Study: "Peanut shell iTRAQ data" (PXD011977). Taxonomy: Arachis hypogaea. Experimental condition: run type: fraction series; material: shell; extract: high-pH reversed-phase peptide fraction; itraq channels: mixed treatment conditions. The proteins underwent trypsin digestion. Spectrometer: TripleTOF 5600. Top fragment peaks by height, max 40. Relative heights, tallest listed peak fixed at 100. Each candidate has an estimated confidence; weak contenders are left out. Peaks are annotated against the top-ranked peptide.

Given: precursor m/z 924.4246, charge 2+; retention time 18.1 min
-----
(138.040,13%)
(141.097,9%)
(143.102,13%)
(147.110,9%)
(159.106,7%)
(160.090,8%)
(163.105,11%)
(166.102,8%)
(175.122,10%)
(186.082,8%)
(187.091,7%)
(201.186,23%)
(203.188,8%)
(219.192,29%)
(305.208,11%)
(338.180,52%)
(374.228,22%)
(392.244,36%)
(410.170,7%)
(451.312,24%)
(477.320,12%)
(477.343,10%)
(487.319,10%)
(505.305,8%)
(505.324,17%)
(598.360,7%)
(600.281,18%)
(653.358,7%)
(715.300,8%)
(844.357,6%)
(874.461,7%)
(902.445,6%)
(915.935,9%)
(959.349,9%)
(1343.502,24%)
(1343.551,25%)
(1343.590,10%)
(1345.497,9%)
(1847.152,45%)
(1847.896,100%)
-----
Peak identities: y1 175.122; y2 338.180; b1 392.244; a2 477.343; b2-H2O 487.319; b2 505.324; y4 600.281; y5 715.300; y6 844.357; p-NH3++ 915.935; y11 1343.551
Candidate sequences:
  (itraq8)-SIPSAEDEDFN(deam)YR [almost certain, 98%]
Theoretical neutral mass: 1846.8528 Da
Mass error: -9.8 ppm
Backbone bonds with an ion: 7 of 12
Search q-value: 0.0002
Precursor neutral mass: 1846.835 Da